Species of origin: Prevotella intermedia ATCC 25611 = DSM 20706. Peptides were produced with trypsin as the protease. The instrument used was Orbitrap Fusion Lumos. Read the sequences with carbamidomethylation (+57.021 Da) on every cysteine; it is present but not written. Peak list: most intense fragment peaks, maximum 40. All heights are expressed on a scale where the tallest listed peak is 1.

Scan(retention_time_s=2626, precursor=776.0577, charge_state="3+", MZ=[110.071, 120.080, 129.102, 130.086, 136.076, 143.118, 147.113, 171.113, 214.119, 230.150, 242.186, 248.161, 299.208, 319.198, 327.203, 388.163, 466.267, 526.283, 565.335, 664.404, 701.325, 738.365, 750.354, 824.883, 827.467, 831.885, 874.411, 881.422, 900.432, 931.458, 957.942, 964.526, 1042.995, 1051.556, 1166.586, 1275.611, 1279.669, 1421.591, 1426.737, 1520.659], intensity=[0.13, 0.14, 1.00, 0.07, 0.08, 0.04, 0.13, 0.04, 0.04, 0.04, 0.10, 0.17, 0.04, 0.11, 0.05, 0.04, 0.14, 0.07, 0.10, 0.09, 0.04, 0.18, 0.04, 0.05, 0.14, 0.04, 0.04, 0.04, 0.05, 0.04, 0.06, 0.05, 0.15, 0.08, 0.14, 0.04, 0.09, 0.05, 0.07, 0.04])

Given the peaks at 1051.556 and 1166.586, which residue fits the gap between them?
The gap amounts to 115.030; the matching residue is aspartate (D) at residue mass 115.027.

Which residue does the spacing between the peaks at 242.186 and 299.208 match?
gap=57.022; residue=glycine (G); residue mass=57.021

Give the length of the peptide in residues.
Residues: 20.

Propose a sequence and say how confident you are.
IKGLDDEEFLDSHYVVFATK
ID confidence: 0.99

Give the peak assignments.
110.071 imm H, 120.080 imm F, 129.102 y(1)-H2O, 130.086 y(1)-NH3, 136.076 imm Y, 143.118 GL-CO internal, 147.113 y(1), 171.113 GL internal, 230.150 y(2)-H2O, 242.186 b(2), 248.161 y(2), 299.208 b(3), 319.198 y(3), 388.163 SHY internal, 466.267 y(4), 526.283 y(9) 2+, 565.335 y(5), 664.404 y(6), 738.365 y(19) 3+, 750.354 b(13) 2+, 827.467 y(7), 831.885 b(14) 2+, 881.422 b(15) 2+, 900.432 b(8), 957.942 y(16) 2+, 964.526 y(8), 1042.995 y(18) 2+, 1051.556 y(9), 1166.586 y(10), 1275.611 b(11), 1279.669 y(11), 1426.737 y(12)